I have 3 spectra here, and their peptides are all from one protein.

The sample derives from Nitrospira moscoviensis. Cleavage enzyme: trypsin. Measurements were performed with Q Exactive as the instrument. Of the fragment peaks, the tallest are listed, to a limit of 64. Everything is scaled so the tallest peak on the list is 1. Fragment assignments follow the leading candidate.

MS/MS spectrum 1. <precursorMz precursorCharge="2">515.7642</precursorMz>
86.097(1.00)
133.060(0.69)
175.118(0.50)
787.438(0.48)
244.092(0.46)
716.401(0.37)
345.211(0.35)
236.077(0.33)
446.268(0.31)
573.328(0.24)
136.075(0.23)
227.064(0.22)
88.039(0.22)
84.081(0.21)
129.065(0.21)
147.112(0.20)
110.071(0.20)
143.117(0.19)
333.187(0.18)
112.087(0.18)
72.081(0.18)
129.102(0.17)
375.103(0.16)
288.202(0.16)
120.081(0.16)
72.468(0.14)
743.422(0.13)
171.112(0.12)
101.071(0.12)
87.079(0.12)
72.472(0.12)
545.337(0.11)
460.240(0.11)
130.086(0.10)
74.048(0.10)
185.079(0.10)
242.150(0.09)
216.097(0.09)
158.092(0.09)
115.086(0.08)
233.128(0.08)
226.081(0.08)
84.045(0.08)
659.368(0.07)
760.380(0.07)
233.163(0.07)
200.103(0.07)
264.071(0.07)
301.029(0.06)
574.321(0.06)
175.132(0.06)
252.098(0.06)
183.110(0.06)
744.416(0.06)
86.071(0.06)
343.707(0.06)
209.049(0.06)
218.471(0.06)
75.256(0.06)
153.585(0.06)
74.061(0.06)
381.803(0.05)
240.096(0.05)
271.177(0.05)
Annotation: y1 +R 175.118, y3 +TG 333.187, y4 +I 446.268, y5 +V 545.337, y7 +GN 716.401, y8 +A 787.438, b2 +DQ 244.092, y1-NH3 158.092, b2-H2O 226.081, b2-NH3 227.064, a1 88.039, a2 216.097, int AG 129.065, int QA 200.103, imm(V) 72.081, imm(T) 74.061, imm(Q-NH3) 84.045, imm(L/I) 86.097, imm(Q) 101.071, imm(R-NH3) 112.087
Proposed sequence: DQAGNVITGR 99%

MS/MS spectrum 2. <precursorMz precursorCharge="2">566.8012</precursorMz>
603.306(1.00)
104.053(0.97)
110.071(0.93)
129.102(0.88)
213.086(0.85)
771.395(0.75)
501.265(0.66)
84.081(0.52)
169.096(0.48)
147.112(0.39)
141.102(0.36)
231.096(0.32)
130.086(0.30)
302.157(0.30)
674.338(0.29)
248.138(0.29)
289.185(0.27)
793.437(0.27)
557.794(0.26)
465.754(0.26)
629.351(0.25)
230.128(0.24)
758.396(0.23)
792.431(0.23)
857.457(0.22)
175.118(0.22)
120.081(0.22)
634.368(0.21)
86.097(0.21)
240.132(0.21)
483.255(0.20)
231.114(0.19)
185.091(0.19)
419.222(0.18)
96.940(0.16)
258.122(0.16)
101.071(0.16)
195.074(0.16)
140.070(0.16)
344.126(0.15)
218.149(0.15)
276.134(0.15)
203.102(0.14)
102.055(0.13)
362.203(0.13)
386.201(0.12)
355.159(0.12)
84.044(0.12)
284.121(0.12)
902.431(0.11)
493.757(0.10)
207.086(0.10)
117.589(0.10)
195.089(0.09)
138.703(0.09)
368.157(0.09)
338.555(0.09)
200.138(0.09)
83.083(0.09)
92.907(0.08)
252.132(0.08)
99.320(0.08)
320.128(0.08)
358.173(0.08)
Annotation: y1 +K 147.112, y2 +A 218.149, y3 +A 289.185, y5 +PD 501.265, y6 +K 629.351, y7 +E 758.396, y8 +V 857.457, b2 +QF 276.134, b9++ 493.757, y1-H2O 129.102, y1-NH3 130.086, y2-H2O 200.138, y4-H2O 386.201, y5-H2O 483.255, b2-H2O 258.122, b3-NH3 358.173, a1 101.071, a2 248.138, precursor-H2O++ 557.794, int PDA 284.121, int PDAA 355.159, imm(E-H2O) 84.044, imm(K-NH3) 84.081, imm(E) 102.055, imm(F) 120.081
Proposed sequence: QFVEKPDAAK 99%
Looks chimeric with: ETMPAPSGSGAK/2 at m/z 566.76, with b2 231.096, y4 362.203, y5 419.222, y7 603.306, y8 674.338, y9 771.395, y10 902.431

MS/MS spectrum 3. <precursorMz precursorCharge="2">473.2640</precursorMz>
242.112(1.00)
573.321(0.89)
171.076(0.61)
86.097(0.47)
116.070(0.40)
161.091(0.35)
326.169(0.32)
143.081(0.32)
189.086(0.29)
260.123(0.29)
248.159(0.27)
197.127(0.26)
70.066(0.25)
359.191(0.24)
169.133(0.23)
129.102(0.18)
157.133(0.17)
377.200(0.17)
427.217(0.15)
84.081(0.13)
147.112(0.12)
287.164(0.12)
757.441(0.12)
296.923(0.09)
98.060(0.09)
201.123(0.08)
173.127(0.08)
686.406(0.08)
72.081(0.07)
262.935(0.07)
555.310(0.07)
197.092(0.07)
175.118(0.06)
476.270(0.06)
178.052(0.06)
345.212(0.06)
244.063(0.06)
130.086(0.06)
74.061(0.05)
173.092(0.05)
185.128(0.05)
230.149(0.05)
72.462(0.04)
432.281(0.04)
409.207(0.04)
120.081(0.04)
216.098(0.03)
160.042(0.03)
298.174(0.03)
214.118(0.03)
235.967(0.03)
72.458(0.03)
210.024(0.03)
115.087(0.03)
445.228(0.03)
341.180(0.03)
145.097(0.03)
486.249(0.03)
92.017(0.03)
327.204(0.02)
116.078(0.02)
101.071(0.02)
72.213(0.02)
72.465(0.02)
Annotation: y1 +K 147.112, y2 +T 248.159, y3 +E 377.200, y4 +V 476.270, y5 +P 573.321, y5++ 287.164, y6 +I 686.406, y7 +A 757.441, b2 +ST 189.086, b3 +A 260.123, y1-H2O 129.102, y1-NH3 130.086, y2-H2O 230.149, y3-H2O 359.191, y5-H2O 555.310, b2-H2O 171.076, b3-H2O 242.112, a2 161.091, int TA-CO 145.097, int AI-CO 157.133, int PV-CO 169.133, int TA 173.092, int AI 185.128, int PV 197.127, int PVE 326.169, int PVET 427.217, imm(P) 70.066, imm(V) 72.081, imm(T) 74.061, imm(K-NH3) 84.081, imm(L/I) 86.097
Proposed sequence: STAIPVETK 99%

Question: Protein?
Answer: mannose-1-phosphate guanylyltransferase (cpsB, A0A0K2GG84).

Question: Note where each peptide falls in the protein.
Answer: QFVEKPDAAK (226-235), DQAGNVITGR (338-347), STAIPVETK (478-486).

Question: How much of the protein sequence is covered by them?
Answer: That is 29 of 525 residues, so 6%.